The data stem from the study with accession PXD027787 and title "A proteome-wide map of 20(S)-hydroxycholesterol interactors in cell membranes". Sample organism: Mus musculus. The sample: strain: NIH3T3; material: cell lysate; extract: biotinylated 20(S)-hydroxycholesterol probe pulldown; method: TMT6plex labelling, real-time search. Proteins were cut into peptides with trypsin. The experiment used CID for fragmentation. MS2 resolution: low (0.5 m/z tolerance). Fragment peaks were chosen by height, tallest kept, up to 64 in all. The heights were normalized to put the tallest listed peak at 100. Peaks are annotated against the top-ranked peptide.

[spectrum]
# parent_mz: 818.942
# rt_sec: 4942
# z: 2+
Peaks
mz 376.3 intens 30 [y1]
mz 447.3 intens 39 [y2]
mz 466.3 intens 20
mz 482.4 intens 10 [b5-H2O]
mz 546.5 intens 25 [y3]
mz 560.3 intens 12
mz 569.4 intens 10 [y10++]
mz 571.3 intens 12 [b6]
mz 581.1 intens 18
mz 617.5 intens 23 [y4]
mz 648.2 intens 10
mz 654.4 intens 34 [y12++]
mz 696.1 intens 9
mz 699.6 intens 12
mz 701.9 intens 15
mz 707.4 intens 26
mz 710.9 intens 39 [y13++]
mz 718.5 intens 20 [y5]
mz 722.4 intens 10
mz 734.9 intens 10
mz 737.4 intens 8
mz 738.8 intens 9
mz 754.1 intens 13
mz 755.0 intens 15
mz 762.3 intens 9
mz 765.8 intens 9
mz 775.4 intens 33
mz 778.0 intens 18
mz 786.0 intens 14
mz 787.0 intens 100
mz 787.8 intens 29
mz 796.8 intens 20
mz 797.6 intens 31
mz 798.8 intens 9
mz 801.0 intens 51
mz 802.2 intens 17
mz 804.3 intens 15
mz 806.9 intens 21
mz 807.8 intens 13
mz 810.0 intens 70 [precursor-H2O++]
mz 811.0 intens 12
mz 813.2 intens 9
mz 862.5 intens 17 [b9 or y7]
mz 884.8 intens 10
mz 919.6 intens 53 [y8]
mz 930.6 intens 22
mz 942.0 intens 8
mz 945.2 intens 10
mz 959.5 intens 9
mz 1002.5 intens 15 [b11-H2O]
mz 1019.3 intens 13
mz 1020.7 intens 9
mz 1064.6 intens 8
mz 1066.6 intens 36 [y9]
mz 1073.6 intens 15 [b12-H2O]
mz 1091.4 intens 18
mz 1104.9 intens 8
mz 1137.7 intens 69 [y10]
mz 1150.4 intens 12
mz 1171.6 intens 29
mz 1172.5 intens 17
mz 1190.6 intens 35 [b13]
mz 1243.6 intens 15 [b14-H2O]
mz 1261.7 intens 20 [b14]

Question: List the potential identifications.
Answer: SEIGIAM[Oxidation]GSGTAVAK[TMT6plex] 0.99

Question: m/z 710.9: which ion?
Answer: At m/z 710.9 the ion is y13++, which denotes the last 13 residues (IGIAMGSGTAVAK), charge 2+.

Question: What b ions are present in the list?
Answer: b6, b13 and b14.